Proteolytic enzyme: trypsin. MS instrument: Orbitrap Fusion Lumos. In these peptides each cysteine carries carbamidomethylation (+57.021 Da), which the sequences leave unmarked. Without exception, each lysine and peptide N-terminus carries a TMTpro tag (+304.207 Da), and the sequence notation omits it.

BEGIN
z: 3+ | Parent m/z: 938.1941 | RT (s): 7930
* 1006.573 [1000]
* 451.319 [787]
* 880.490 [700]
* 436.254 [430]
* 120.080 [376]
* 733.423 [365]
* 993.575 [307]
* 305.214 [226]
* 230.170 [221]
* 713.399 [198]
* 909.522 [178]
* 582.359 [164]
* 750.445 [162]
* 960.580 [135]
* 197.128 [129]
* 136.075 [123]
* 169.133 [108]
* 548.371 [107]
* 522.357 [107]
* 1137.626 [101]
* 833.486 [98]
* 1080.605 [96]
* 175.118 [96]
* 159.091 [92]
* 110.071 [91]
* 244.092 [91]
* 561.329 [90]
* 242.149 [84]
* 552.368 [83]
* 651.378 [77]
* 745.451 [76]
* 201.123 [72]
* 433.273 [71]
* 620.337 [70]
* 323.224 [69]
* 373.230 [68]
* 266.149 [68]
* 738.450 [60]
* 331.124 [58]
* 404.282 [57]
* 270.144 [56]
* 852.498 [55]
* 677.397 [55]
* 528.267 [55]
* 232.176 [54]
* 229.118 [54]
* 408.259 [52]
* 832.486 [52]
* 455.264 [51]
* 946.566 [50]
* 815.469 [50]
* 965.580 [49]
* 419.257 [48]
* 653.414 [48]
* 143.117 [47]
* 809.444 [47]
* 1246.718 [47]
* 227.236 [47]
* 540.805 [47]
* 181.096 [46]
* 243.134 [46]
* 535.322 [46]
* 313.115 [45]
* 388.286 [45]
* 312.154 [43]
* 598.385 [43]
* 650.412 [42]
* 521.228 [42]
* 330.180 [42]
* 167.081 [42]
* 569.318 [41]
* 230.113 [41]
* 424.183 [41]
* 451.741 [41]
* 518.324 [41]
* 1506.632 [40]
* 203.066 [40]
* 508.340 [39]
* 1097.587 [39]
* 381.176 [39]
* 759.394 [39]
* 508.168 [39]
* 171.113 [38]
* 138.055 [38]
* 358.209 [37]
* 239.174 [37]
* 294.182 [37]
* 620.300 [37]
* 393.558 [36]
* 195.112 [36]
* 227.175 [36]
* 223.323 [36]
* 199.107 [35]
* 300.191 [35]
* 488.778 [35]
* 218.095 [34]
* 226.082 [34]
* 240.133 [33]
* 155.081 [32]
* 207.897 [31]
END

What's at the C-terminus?
Residue: lysine (K).

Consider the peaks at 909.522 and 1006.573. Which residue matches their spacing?
Observed difference: 97.051. Matching residue: proline (P). Residue mass: 97.053.

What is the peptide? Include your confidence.
MPSLFISGLSDQLIPPVMMK
Confidence in the match: 0.99

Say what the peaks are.
  120.080 imm(F)
  143.117 int GL-CO
  169.133 int PV-CO
  171.113 int GL
  195.112 int PP
  197.128 int PV
  201.123 int SL
  203.066 int SD
  227.175 int LI
  242.149 int QL
  244.092 int DQ
  294.182 int PPV
  305.214 intact tag
  313.115 int SDQ-H2O
  331.124 int SDQ
  408.259 a1
  436.254 b1
  451.319 y1
  455.264 y5^2
  582.359 y2
  620.337 b3
  713.399 y3
  733.423 b4
  852.498 a5
  880.490 b5
  909.522 y5
  965.580 a6
  993.575 b6
  1006.573 y6
  1080.605 b7
  1137.626 b8